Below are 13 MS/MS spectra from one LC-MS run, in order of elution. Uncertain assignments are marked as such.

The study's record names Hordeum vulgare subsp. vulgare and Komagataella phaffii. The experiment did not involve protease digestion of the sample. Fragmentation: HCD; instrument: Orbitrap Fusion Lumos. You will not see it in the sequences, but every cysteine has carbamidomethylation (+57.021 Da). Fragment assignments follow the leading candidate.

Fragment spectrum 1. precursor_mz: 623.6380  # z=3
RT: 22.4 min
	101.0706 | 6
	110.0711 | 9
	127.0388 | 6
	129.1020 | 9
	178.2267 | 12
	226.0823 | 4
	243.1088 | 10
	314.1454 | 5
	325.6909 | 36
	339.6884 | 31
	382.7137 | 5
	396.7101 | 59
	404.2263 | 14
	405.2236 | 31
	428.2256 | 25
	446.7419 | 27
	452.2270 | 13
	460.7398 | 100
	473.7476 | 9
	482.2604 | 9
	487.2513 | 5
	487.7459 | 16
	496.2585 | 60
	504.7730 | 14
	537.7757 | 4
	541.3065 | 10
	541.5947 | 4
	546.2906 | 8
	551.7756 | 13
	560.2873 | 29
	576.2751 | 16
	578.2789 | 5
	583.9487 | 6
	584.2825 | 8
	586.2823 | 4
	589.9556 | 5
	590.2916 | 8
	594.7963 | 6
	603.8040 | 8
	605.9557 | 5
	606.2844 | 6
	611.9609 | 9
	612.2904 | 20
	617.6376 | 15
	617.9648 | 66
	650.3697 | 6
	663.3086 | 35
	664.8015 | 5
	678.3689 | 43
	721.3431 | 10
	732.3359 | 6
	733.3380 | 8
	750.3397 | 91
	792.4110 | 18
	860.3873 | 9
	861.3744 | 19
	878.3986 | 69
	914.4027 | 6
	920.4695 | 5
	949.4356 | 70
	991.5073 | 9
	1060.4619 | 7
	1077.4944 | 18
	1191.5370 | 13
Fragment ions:
- 404.2263: y3
- 576.2751: y5
- 663.3086: y6
- 750.3397: y7
- 878.3986: y8
- 949.4356: y9
- 1077.4944: y10
- 1191.5370: y11
- 664.8015: y12^2
- 721.3431: y13^2
- 428.2256: b4
- 541.3065: b5
- 678.3689: b6
- 339.6884: b6^2
- 792.4110: b7
- 396.7101: b7^2
- 920.4695: b8
- 460.7398: b8^2
- 991.5073: b9
- 496.2585: b9^2
- 560.2873: b10^2
- 603.8040: b11^2
- 733.3380: b14^2
- 732.3359: y7-H2O
- 860.3873: y8-H2O
- 861.3744: y8-NH3
- 1060.4619: y10-NH3
- 452.2270: b8-NH3^2
- 487.2513: b9-H2O^2
- 487.7459: b9-NH3^2
- 551.7756: b10-NH3^2
- 594.7963: b11-H2O^2
- 129.1020: a2
- 650.3697: a6
- 617.6376: parent-H2O^3
- 617.9648: parent-NH3^3
- 243.1088: NQ internal
- 314.1454: NQA internal
- 101.0706: imm(Q)
- 110.0711: imm(H)
Leading candidate: GVRDLHNQAQSSGDRQT
Confidence: 99%
Not ruled out: none close
Modified residues: none | Calculated monoisotopic mass: 1867.8885 Da

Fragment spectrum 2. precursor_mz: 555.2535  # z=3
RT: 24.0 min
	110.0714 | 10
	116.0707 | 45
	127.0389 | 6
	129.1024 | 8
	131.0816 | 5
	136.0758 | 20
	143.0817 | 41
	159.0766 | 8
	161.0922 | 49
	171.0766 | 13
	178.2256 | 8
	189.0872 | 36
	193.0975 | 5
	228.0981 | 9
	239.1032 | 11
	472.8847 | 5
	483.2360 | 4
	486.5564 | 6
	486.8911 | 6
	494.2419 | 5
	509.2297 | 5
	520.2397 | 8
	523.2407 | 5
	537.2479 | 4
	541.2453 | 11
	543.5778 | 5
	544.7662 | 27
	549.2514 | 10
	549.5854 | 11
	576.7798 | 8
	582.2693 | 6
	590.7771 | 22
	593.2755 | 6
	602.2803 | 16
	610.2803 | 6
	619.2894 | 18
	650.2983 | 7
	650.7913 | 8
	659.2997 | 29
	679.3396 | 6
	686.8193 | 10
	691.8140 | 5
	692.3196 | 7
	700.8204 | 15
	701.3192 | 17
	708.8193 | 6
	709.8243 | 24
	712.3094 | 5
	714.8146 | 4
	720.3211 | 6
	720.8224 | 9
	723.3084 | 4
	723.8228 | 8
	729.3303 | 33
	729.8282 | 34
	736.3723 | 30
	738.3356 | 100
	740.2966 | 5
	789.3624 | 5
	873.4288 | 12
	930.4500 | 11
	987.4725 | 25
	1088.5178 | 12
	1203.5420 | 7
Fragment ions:
- 239.1032: y2
- 523.2407: y5
- 679.3396: y6
- 736.3723: y7
- 873.4288: y8
- 930.4500: y9
- 987.4725: y10
- 494.2419: y10^2
- 1088.5178: y11
- 544.7662: y11^2
- 1203.5420: y12
- 602.2803: y12^2
- 659.2997: y13^2
- 709.8243: y14^2
- 738.3356: y15^2
- 189.0872: b2
- 593.2755: y12-H2O^2
- 650.2983: y13-H2O^2
- 650.7913: y13-NH3^2
- 700.8204: y14-H2O^2
- 701.3192: y14-NH3^2
- 729.3303: y15-H2O^2
- 729.8282: y15-NH3^2
- 171.0766: b2-H2O
- 228.0981: b3-H2O
- 161.0922: a2
- 549.2514: parent-H2O^3
- 549.5854: parent-NH3^3
- 131.0816: TG-CO internal
- 159.0766: TG internal
- 110.0714: imm(H)
- 136.0758: imm(Y)
Leading candidate: STGTNDTGGHGRQVGYG
Confidence: 99%
Not ruled out: none close
Modified residues: none | Calculated monoisotopic mass: 1662.7346 Da

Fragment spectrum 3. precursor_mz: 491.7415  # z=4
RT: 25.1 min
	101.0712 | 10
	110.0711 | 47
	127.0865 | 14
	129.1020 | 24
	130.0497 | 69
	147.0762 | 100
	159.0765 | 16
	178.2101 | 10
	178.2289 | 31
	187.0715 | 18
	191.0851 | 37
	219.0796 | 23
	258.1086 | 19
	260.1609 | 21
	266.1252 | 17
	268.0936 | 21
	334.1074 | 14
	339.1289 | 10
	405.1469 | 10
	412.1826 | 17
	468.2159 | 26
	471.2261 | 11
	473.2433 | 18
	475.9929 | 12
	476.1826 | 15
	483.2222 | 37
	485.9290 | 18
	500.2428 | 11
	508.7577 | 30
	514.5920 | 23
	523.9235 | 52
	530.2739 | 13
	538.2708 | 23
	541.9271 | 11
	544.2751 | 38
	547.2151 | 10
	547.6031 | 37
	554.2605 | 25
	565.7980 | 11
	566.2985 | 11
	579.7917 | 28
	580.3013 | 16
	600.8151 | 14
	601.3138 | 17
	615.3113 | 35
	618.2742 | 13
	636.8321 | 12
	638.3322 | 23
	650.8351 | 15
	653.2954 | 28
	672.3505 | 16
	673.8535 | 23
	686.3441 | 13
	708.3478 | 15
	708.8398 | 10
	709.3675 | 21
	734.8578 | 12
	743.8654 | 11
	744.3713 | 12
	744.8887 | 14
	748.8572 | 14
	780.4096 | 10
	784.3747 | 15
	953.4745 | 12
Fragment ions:
- 147.0762: y1
- 260.1609: y2
- 953.4745: y9
- 638.3322: y12^2
- 673.8535: y13^2
- 709.3675: y14^2
- 473.2433: y14^3
- 744.8887: y15^2
- 780.4096: y16^2
- 544.2751: y17^3
- 219.0796: b2
- 334.1074: b3
- 405.1469: b4
- 476.1826: b5
- 547.2151: b6
- 748.8572: b16^2
- 130.0497: y1-NH3
- 600.8151: y11-H2O^2
- 601.3138: y11-NH3^2
- 412.1826: b5-CH4SO
- 483.2222: b6-CH4SO
- 554.2605: b7-CH4SO
- 191.0851: a2
- 159.0765: AD-CO internal
- 187.0715: AD internal
- 258.1086: ADA internal
- 266.1252: AGH internal
- 101.0712: imm(Q)
- 110.0711: imm(H)
Leading candidate: M[Oxidation]ADAAAAAGHKTQQAGHAIQ
Confidence: 99%
Not ruled out: none close
Modified residues: oxidation on M1 | Calculated monoisotopic mass: 1962.9330 Da

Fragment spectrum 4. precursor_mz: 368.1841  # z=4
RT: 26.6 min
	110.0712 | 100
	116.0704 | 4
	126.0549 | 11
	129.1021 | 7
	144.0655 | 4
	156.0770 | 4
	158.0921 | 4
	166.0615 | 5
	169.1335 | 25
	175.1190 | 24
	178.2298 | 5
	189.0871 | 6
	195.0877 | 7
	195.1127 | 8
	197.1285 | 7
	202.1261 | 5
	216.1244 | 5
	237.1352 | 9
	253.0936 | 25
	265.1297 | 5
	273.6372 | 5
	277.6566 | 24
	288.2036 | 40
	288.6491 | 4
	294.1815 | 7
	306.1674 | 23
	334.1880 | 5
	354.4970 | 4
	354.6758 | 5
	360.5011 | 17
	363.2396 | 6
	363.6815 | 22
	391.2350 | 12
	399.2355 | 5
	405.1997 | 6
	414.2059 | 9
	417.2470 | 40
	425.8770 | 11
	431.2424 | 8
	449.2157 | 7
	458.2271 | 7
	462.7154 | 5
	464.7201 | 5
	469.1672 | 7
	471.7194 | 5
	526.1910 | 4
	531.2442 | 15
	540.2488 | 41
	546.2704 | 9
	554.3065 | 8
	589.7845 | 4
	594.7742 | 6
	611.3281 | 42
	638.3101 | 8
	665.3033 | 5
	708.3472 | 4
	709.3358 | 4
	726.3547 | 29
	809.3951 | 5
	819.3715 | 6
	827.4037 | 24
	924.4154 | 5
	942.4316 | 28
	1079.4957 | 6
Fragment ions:
- 175.1190: y1
- 288.2036: y2
- 417.2470: y3
- 554.3065: y4
- 277.6566: y4^2
- 611.3281: y5
- 306.1674: y5^2
- 726.3547: y6
- 363.6815: y6^2
- 827.4037: y7
- 414.2059: y7^2
- 942.4316: y8
- 471.7194: y8^2
- 1079.4957: y9
- 540.2488: y9^2
- 360.5011: y9^3
- 589.7845: y10^2
- 638.3101: y11^2
- 425.8770: y11^3
- 458.2271: y12^3
- 195.1127: b2
- 391.2350: b4
- 158.0921: y1-NH3
- 399.2355: y3-H2O
- 708.3472: y6-H2O
- 709.3358: y6-NH3
- 354.6758: y6-H2O^2
- 809.3951: y7-H2O
- 405.1997: y7-H2O^2
- 924.4154: y8-H2O
- 462.7154: y8-H2O^2
- 531.2442: y9-H2O^2
- 363.2396: a4
- 169.1335: PV-CO internal
- 195.0877: GH internal
- 197.1285: PV internal
- 237.1352: VH internal
- 253.0936: HD internal
- 294.1815: PPV internal
- 334.1880: PVH internal
- 431.2424: PPVH internal
- 449.2157: PVHD internal
- 469.1672: HDTD internal
- 546.2704: PPVHD internal
- 110.0712: imm(H)
Leading candidate: PPPVHDTDGHELR
Confidence: 99%
Not ruled out: none close
Modified residues: none | Calculated monoisotopic mass: 1468.7059 Da | Protein: Predicted protein (LOC123430560, F2E8J4) | Species: Hordeum vulgare

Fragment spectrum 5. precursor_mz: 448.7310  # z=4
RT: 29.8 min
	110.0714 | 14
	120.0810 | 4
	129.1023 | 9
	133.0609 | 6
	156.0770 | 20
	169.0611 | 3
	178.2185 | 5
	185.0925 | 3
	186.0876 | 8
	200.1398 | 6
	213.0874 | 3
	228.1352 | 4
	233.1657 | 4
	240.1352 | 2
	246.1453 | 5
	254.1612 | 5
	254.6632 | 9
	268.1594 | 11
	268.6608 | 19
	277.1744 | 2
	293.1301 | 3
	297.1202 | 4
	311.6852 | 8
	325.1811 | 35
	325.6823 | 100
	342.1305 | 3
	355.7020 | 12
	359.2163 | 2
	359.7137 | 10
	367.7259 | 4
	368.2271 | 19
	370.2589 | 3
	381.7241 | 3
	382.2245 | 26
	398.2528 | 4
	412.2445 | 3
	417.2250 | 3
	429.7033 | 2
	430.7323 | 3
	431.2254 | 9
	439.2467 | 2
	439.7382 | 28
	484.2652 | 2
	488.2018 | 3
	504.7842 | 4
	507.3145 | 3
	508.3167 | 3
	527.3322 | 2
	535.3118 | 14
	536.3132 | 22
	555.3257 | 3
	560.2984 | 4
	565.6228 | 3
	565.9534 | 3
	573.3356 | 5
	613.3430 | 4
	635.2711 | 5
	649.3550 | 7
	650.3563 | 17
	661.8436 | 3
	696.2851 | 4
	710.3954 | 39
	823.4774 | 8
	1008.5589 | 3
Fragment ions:
- 156.0770: y1
- 613.3430: y5
- 710.3954: y6
- 355.7020: y6^2
- 823.4774: y7
- 412.2445: y7^2
- 1008.5589: y9
- 504.7842: y9^2
- 661.8436: y12^2
- 484.2652: y13^3
- 565.6228: y15^3
- 213.0874: b2
- 342.1305: b3
- 293.1301: b5^2
- 560.2984: y10-NH3^2
- 185.0925: a2
- 488.2018: DEKD internal
- 555.3257: PSRTL internal
- 110.0714: imm(H)
- 565.9534: y15^3 iso1
Leading candidate: PDEKDAQGQLPSRTLH
Confidence: 99%
Not ruled out: none close
Modified residues: none | Calculated monoisotopic mass: 1790.8911 Da | Protein: Peroxiredoxin (LOC123425099, A0A8I6WHE5) | Species: Hordeum vulgare

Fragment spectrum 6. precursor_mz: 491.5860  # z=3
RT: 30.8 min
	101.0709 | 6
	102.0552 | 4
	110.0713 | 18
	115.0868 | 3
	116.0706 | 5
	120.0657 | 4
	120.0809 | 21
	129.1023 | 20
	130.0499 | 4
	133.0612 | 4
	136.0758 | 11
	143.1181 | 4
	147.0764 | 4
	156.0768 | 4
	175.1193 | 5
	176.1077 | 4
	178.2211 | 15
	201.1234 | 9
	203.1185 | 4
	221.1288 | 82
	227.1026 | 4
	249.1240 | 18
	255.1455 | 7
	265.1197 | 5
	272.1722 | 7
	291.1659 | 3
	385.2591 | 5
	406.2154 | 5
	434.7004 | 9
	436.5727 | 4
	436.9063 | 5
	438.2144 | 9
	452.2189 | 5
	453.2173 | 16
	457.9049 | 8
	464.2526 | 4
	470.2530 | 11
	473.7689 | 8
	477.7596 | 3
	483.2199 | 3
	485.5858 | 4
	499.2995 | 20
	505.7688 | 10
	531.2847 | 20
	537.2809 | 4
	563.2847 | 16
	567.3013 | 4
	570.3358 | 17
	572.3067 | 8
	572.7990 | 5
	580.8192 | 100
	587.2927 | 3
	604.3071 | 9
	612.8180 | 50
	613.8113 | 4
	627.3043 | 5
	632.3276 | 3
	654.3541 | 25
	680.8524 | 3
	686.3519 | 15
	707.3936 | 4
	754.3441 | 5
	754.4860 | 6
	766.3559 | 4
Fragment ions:
- 175.1193: y1
- 272.1722: y2
- 385.2591: y3
- 499.2995: y4
- 570.3358: y5
- 707.3936: y6
- 505.7688: y8^2
- 563.2847: y9^2
- 612.8180: y10^2
- 686.3519: y11^2
- 457.9049: y11^3
- 249.1240: b2
- 766.3559: b6
- 255.1455: y2-NH3
- 473.7689: y8-CH4SO^2
- 531.2847: y9-CH4SO^2
- 580.8192: y10-CH4SO^2
- 604.3071: y10-NH3^2
- 654.3541: y11-CH4SO^2
- 221.1288: a2
- 470.2530: parent-CH4SO^3
- 485.5858: parent-H2O^3
- 110.0713: imm(H)
- 120.0809: imm(F)
Leading candidate: TFVDRM[Oxidation]HANLPR
Confidence: 99%
Not ruled out: none close
Modified residues: oxidation on M6 | Calculated monoisotopic mass: 1471.7354 Da

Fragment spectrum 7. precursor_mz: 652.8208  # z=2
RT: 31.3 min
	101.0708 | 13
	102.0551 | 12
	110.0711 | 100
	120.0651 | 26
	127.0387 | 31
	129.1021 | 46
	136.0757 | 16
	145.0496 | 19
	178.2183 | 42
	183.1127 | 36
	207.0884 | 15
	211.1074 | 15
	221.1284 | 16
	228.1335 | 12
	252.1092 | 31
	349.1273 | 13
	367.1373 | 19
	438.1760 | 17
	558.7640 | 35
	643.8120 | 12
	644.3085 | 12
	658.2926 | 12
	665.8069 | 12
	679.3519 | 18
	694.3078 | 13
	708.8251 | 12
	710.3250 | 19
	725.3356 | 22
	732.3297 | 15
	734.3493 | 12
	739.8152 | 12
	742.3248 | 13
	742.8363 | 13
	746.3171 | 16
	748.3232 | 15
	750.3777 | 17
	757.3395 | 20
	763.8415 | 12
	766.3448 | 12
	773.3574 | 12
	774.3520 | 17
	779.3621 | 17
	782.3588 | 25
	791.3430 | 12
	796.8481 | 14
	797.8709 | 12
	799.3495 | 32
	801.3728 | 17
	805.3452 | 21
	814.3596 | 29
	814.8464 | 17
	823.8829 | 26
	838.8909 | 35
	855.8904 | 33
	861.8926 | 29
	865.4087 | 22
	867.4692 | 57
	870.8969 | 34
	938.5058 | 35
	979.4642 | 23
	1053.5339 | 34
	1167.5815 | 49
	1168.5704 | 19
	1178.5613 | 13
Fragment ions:
- 867.4692: y9
- 938.5058: y10
- 1053.5339: y11
- 1167.5815: y12
- 252.1092: b2
- 367.1373: b3
- 438.1760: b4
- 558.7640: b11^2
- 349.1273: b3-H2O
- 643.8120: parent-H2O^2
- 644.3085: parent-NH3^2
- 110.0711: imm(H)
Leading candidate: HNDAPGVRPGDLG
Confidence: 90%
Not ruled out: none close
Modified residues: none | Calculated monoisotopic mass: 1303.6269 Da | Protein: Predicted protein (LOC123410370, F2D3S4) | Species: Hordeum vulgare

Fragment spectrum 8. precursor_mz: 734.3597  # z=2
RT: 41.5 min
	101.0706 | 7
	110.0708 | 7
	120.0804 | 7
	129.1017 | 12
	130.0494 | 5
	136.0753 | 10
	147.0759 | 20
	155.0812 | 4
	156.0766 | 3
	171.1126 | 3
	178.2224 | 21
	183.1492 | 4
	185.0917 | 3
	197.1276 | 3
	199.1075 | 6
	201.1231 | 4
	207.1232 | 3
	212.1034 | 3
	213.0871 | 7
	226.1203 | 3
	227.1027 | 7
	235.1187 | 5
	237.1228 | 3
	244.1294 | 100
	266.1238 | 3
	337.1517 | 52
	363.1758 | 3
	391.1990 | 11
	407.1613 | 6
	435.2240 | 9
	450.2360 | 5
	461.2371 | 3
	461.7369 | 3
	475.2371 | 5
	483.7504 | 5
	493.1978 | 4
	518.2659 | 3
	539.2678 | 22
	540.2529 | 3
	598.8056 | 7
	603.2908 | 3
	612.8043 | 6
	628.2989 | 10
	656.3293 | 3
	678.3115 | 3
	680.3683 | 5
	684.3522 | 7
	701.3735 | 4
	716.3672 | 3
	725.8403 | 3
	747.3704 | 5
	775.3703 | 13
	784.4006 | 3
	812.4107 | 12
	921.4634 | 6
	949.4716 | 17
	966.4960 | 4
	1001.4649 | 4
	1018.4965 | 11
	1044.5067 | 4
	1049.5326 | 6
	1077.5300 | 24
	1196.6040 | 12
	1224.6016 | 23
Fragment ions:
- 147.0759: y1
- 244.1294: y2
- 391.1990: y3
- 656.3293: y5
- 1018.4965: y8
- 337.1517: b3
- 450.2360: b4
- 684.3522: b6
- 812.4107: b7
- 949.4716: b8
- 475.2371: b8^2
- 1077.5300: b9
- 539.2678: b9^2
- 1224.6016: b10
- 612.8043: b10^2
- 130.0494: y1-NH3
- 226.1203: y2-H2O
- 227.1027: y2-NH3
- 1001.4649: y8-NH3
- 1049.5326: a9
- 1196.6040: a10
- 725.8403: parent-NH3^2
- 207.1232: PH-CO internal
- 235.1187: PH internal
- 628.2989: PHQHQ internal
- 701.3735: PQLPHQ internal
- 775.3703: PHQHQF internal
- 101.0706: imm(Q)
- 110.0708: imm(H)
- 120.0804: imm(F)
Leading candidate: [Gln->pyro-Glu]-QPQLPHQHQFPQ
Confidence: 99%
Not ruled out: none close
Modified residues: cyclisation to pyroglutamate on the N-terminus | Calculated monoisotopic mass: 1466.7055 Da | Protein: Bifunctional inhibitor/plant lipid transfer protein/seed storage helical domain-containing protein (A0A8I6W3I6) | Species: Hordeum vulgare

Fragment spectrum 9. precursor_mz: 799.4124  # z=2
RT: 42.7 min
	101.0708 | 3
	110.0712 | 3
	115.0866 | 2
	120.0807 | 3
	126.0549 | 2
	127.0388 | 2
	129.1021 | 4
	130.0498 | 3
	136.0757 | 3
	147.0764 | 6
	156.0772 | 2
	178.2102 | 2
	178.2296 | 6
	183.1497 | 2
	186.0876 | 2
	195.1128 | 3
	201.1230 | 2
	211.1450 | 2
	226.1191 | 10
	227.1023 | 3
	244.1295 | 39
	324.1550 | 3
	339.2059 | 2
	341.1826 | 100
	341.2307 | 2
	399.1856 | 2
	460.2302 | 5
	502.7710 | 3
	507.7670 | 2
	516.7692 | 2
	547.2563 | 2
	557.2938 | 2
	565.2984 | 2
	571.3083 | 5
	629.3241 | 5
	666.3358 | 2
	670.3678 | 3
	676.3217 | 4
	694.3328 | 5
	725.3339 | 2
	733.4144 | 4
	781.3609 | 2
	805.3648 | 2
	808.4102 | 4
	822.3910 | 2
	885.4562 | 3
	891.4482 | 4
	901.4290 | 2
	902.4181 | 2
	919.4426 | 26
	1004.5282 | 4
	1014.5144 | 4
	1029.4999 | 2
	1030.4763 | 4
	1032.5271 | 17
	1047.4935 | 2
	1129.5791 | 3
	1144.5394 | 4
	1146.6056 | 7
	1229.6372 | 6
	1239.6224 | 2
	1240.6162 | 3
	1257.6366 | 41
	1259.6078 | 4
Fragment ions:
- 147.0764: y1
- 244.1295: y2
- 341.1826: y3
- 1259.6078: y11
- 211.1450: b2
- 339.2059: b3
- 670.3678: b6
- 885.4562: b8
- 1032.5271: b9
- 516.7692: b9^2
- 1129.5791: b10
- 565.2984: b10^2
- 1257.6366: b11
- 629.3241: b11^2
- 130.0498: y1-NH3
- 226.1191: y2-H2O
- 227.1023: y2-NH3
- 324.1550: y3-NH3
- 1047.4935: y9-H2O
- 1014.5144: b9-H2O
- 507.7670: b9-H2O^2
- 1239.6224: b11-H2O
- 1240.6162: b11-NH3
- 183.1497: a2
- 1004.5282: a9
- 1229.6372: a11
- 195.1128: PP internal
- 460.2302: QPPH internal
- 694.3328: PPHQSF internal
- 101.0708: imm(Q)
- 110.0712: imm(H)
- 120.0807: imm(F)
Leading candidate: LPQPPHQSFPQPPQ
Confidence: 99%
Not ruled out: none close
Modified residues: none | Calculated monoisotopic mass: 1596.8049 Da

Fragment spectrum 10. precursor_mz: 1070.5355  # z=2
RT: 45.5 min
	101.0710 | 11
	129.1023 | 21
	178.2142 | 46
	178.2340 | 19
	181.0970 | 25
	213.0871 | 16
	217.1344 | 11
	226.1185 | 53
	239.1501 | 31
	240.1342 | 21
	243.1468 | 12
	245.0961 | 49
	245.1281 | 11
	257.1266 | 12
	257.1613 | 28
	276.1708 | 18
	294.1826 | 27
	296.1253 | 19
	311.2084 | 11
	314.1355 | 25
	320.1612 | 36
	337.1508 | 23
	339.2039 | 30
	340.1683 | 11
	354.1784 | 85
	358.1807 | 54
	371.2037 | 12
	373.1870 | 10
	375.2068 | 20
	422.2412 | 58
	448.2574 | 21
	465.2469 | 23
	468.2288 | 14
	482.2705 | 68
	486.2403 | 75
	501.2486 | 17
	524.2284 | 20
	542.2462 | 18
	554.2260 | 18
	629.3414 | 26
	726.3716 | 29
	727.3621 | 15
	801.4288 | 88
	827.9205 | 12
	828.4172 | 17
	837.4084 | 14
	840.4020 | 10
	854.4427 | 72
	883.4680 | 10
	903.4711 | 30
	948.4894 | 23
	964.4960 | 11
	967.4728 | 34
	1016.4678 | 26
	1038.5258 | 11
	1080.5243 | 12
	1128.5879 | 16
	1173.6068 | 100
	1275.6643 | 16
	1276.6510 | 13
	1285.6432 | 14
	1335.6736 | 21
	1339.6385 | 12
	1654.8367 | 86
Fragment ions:
- 320.1612: y3
- 448.2574: y4
- 801.4288: y7
- 948.4894: y8
- 1173.6068: y10
- 1654.8367: y14
- 827.9205: y14^2
- 245.0961: b2
- 358.1807: b3
- 486.2403: b4
- 967.4728: b8
- 1339.6385: b11
- 181.0970: b2-CH4SO
- 294.1826: b3-CH4SO
- 340.1683: b3-H2O
- 422.2412: b4-CH4SO
- 468.2288: b4-H2O
- 903.4711: b8-CH4SO
- 1128.5879: b10-CH4SO
- 339.2039: PLQ internal
- 354.1784: QPQ internal
- 373.1870: PQF internal
- 482.2705: PQQK internal
- 501.2486: QPQF internal
- 101.0710: imm(Q)
- 828.4172: y14^2 iso1
Leading candidate: M[Oxidation]PLQPQQQPQFPQQKPFG
Confidence: 90%
Not ruled out: none close
Modified residues: oxidation on M1 | Calculated monoisotopic mass: 2139.0571 Da | Protein: Bifunctional inhibitor/plant lipid transfer protein/seed storage helical domain-containing protein (A0A8I6W3I6) | Species: Hordeum vulgare

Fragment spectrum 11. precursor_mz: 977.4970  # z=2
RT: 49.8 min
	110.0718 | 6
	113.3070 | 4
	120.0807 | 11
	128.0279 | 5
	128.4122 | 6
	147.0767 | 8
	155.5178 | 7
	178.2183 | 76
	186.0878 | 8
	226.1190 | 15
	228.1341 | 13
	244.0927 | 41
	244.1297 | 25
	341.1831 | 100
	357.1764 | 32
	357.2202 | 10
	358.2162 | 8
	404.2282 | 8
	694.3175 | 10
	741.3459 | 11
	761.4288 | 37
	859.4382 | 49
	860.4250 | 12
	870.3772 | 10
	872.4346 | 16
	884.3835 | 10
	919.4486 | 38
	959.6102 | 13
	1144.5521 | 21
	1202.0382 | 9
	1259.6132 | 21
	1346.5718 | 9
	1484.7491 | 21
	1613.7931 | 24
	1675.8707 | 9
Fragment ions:
- 147.0767: y1
- 244.1297: y2
- 341.1831: y3
- 1259.6132: y11
- 1484.7491: y13
- 244.0927: b2
- 357.1764: b3
- 1613.7931: b14
- 226.1190: y2-H2O
- 1144.5521: y10-H2O
- 110.0718: imm(H)
- 120.0807: imm(F)
Leading candidate: DQLLPQPPHQSFPQPPQ
Confidence: 90%
Not ruled out: none close
Modified residues: none | Calculated monoisotopic mass: 1952.9745 Da

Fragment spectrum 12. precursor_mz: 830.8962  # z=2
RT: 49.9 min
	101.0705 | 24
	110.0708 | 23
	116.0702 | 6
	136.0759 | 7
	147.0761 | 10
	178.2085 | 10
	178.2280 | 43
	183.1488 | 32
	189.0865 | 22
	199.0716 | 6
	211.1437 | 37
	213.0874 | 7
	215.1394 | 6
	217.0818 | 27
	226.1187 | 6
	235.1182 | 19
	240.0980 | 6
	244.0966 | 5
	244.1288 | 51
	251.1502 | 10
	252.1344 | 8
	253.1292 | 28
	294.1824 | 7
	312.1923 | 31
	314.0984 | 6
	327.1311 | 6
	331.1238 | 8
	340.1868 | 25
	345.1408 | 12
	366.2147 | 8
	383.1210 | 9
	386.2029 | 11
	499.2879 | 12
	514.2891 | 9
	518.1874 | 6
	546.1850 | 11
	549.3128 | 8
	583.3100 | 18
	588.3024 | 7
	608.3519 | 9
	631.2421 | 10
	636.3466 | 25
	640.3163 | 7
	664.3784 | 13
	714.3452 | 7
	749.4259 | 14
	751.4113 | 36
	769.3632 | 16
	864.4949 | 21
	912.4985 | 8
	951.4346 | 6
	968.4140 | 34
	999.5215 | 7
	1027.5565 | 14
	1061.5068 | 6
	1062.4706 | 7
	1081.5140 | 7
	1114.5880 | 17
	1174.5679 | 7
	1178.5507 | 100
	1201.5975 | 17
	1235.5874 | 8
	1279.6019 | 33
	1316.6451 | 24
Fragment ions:
- 116.0702: y1
- 253.1292: y2
- 366.2147: y3
- 664.3784: y6
- 751.4113: y7
- 864.4949: y8
- 1027.5565: y9
- 1114.5880: y10
- 1316.6451: y12
- 217.0818: b2
- 345.1408: b3
- 235.1182: y2-H2O
- 714.3452: y13-NH3^2
- 199.0716: b2-H2O
- 327.1311: b3-H2O
- 189.0865: a2
- 331.1238: QDS internal
- 386.2029: ISGQ internal
- 101.0705: imm(Q)
- 110.0708: imm(H)
- 136.0759: imm(Y)
Leading candidate: SEQDSSYISGQILHP
Confidence: 99%
Not ruled out: none close
Modified residues: none | Calculated monoisotopic mass: 1659.7740 Da | Protein: Predicted protein (LOC123424293, F2CSK4) | Species: Hordeum vulgare

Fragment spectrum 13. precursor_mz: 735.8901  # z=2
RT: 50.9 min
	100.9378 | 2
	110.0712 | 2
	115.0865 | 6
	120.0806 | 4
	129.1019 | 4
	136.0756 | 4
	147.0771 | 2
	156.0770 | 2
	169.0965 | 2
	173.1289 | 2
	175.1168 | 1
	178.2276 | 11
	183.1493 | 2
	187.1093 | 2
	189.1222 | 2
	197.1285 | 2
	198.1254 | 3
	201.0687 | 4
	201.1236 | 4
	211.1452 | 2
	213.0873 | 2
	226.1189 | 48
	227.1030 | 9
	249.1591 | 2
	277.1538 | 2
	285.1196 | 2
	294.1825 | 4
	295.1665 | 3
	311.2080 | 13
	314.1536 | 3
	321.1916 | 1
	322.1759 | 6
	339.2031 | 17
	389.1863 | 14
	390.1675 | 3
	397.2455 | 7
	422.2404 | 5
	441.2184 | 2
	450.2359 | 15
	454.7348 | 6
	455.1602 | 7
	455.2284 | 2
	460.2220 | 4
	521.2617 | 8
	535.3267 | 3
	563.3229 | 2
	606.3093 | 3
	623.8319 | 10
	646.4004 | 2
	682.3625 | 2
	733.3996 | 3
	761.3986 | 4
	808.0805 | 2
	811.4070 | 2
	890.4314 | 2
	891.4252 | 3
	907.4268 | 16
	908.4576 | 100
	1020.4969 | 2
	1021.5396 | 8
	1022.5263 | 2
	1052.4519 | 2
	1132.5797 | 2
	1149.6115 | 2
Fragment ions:
- 285.1196: y2
- 441.2184: y3
- 682.3625: y5
- 811.4070: y6
- 908.4576: y7
- 454.7348: y7^2
- 1021.5396: y8
- 1149.6115: y9
- 623.8319: y10^2
- 322.1759: b3
- 450.2359: b4
- 563.3229: b5
- 891.4252: y7-NH3
- 1132.5797: y9-NH3
- 197.1285: a2
- 294.1825: a3
- 422.2404: a4
- 535.3267: a5
- 183.1493: LP-CO internal
- 198.1254: PQ-CO internal
- 211.1452: LP internal
- 226.1189: PQ internal
- 227.1030: PE internal
- 339.2031: LPQ internal
- 110.0712: imm(H)
Leading candidate: [Gln->pyro-Glu]-QLPQIPEQIRHE
Confidence: 50%
Not ruled out: [Gln->pyro-Glu]-QLPQIPEQLRHE (50%)